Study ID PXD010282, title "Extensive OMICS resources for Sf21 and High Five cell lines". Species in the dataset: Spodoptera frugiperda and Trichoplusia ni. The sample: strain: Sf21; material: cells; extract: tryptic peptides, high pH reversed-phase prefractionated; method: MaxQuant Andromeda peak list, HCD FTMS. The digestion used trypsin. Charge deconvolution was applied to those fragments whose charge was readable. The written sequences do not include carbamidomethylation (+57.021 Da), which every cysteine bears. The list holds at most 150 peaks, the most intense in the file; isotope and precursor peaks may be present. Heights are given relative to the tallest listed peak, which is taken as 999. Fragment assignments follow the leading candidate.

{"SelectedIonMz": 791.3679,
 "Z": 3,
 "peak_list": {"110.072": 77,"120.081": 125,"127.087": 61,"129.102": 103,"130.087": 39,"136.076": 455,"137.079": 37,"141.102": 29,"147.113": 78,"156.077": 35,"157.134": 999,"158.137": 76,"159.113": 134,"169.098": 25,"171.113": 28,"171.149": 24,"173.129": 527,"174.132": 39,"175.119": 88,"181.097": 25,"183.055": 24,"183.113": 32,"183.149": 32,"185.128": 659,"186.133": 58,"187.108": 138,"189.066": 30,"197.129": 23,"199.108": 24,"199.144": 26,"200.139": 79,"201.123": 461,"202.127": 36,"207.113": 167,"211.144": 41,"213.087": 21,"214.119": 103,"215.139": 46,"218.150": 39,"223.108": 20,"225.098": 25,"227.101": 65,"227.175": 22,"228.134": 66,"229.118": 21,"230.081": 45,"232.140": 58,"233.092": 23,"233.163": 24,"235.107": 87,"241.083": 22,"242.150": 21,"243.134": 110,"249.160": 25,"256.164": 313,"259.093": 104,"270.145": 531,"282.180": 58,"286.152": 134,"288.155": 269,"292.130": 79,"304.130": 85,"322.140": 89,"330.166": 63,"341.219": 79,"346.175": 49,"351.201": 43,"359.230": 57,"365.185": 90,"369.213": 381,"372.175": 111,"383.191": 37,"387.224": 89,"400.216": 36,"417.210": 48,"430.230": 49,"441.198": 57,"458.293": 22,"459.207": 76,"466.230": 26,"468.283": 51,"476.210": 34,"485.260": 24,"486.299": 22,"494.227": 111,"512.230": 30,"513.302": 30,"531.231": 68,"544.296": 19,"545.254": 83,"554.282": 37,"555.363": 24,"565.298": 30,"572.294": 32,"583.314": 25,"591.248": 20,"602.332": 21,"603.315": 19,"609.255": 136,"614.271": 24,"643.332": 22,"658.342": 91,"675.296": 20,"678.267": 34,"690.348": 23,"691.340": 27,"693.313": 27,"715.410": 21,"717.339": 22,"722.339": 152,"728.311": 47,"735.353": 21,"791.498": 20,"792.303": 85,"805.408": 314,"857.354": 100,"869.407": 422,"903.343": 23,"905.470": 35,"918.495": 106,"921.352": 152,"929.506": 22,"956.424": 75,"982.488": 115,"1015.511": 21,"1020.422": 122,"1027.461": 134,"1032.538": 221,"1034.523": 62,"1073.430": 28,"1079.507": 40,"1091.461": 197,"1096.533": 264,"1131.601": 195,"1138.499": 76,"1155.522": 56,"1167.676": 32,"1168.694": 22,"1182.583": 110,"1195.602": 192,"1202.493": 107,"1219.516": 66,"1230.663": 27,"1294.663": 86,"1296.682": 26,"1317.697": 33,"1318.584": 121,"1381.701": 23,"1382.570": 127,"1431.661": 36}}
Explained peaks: y1 +K 147.113; y4 +CSH 531.231; y5 +M[+15.9949] 678.267; y7 +EN 921.352; y8 +V 1020.422; y9 +A 1091.461; y10 +Q 1219.516; y11 +Y 1382.570; b2 +AI 185.128; b3 +A 256.164; y1-H2O 129.102; y1-NH3 130.087; y5-CH4SO 614.271; y6-CH4SO 728.311; y7-CH4SO 857.354; y7-H2O 903.343; y8-CH4SO 956.424; y9-CH4SO 1027.461; y9-H2O 1073.430; y10-CH4SO 1155.522; y10-NH3 1202.493; y11-CH4SO 1318.584; y12-CH4SO 1431.661; a2 157.134; AYS-H2O internal 304.130; AYS internal 322.140; SLE internal 330.166; LEE internal 372.175; SLEE internal 459.207; LEEL internal 485.260; imm. H 110.072; imm. Y 136.076; imm. Y isotope 137.079; a2 isotope 158.137; b2 isotope 186.133
Best match: AIAYSLEELYQAVENM[+15.9949]CSHK (99%)
Mods: oxidation on M16; Molecular formula: C102H158N26O35S2; Calculated mass: 2371.0824 Da; Precursor mass error: -0.2 ppm; Explained intensity: 35%; Cleavages seen: 10 of 19; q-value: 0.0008; Neutral mass: 2371.082 Da; Order not fixed by the main ion series: A1-I2, Y4-L9, E14-N15, C17-H19